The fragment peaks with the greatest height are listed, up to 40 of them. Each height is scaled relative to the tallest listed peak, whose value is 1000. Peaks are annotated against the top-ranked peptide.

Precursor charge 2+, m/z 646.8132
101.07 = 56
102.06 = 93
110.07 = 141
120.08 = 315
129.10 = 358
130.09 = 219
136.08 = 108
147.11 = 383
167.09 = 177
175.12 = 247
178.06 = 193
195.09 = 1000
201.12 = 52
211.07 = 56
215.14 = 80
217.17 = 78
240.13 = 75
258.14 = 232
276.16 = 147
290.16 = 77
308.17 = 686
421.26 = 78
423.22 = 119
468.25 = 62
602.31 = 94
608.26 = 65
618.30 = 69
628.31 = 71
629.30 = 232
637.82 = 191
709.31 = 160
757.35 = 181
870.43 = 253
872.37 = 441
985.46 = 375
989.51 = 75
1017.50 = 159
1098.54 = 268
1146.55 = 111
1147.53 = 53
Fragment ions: 110.07: immonium H; 136.08: immonium Y; 167.09: a2+; 175.12: y1+; 195.09: b2+; 215.14: internal TL; 290.16: b3-H2O+; 308.17: b3+; 421.26: b4+; 608.26: y4+; 618.30: y9++; 709.31: y5+; 872.37: y6+; 985.46: y7+; 1098.54: y8+
Ranking:
* GHLLYTLC(+57.02)C(+57.02)R: 0.50
* GHLIYTLC(+57.02)C(+57.02)R: 0.50
The sequence fits with Ile and with Leu.
Neutral mass: 1291.612 Da

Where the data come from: The sample is from Mus musculus. Experimental condition: strain: C57BL/6; material: jejunum enterocytes. Digested with trypsin. Fragmentation type: HCD.